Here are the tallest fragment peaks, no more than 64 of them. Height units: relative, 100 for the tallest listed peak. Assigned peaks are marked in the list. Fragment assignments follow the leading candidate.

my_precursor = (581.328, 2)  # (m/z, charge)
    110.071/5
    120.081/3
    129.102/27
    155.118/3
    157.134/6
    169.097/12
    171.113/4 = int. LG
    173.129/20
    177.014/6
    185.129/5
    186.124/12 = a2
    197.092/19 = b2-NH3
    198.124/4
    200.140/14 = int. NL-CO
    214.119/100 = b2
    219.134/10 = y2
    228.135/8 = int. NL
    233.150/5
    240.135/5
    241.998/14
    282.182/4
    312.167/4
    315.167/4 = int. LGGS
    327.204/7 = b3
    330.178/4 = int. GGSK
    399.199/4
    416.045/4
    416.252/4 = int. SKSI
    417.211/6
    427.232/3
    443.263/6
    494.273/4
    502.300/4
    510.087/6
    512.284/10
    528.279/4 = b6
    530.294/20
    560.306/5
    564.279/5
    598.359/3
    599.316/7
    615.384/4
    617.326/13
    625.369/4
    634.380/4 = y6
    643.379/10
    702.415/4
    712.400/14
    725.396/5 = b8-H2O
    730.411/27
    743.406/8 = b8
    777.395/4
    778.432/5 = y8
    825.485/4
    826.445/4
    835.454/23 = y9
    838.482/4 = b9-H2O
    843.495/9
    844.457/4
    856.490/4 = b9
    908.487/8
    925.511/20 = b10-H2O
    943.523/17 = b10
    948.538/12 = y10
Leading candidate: VNLGGSKSISIS (almost certain)
Theoretical neutral mass: 1160.6401 Da
Intensity explained: 48%
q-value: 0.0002
Neutral mass: 1160.641 Da
Residues the ladder does not order: V1-N2, G5-S6, K7-S8, I11-S12

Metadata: The sample was taken from Caenorhabditis elegans. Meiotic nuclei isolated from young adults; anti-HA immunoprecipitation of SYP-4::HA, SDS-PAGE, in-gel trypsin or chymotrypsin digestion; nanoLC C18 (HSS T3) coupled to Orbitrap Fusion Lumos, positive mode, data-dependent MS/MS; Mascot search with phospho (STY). Recorded for this sample: strain: syp-4::ha(ie29); gfp::cosa-1(meIs8); genotype: HA-tagged SYP-4, GFP-tagged COSA-1; material: meiotic nuclei from germline; time: young adult (48 hours after L1); medium: peptone-enriched nematode growth medium with E. coli OP50; treatment: bait: anti-HA antibody (SYP-4::HA); extract: anti-HA immunoprecipitation, in-gel digestion. Peptides were produced with chymotrypsin as the protease.